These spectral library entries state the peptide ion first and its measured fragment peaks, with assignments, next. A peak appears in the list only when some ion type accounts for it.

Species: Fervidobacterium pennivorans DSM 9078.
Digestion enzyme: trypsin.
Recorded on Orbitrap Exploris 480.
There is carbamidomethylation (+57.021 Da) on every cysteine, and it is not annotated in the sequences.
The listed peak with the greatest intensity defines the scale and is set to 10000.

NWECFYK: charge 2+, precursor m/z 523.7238
120.081 [8936] Imm-F
129.102 [8540] y1-H2O
130.086 [3596] y1-NH3
136.076 [10000] Imm-Y
147.113 [5215] y1
159.092 [5205] Imm-W
272.069 [936] internal EC-H2O
273.135 [7085] a2
280.112 [775] internal CF-CO
284.103 [1061] b2-NH3
290.081 [1710] internal EC
301.131 [880] b2
308.107 [1140] internal CF
310.176 [4070] y2
419.137 [856] internal ECF-H2O
437.148 [1255] internal ECF
457.248 [1877] y3
458.181 [865] y6-NH3++
617.275 [3855] y4
728.305 [2207] y5-H2O
746.317 [6440] y5
932.401 [989] y6
Assignment confidence: 99%

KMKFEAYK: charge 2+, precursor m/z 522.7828
120.081 [449] Imm-F
129.103 [10000] y1-H2O
130.087 [2146] y1-NH3
136.076 [1699] Imm-Y
147.113 [3240] y1
243.116 [244] b2-NH3
260.143 [760] b2
277.120 [424] internal FE
292.167 [219] y2-H2O
310.177 [1161] y2
348.155 [651] internal FEA
381.214 [829] y3
405.215 [218] internal KFE
407.214 [199] internal MKF
476.253 [422] internal KFEA
510.253 [492] y4
514.269 [909] precursor-NH3++
639.314 [577] y5-H2O
657.326 [1787] y5
735.388 [544] b6
785.421 [2937] y6
898.450 [934] b7
916.462 [3376] y7
Assignment confidence: 99%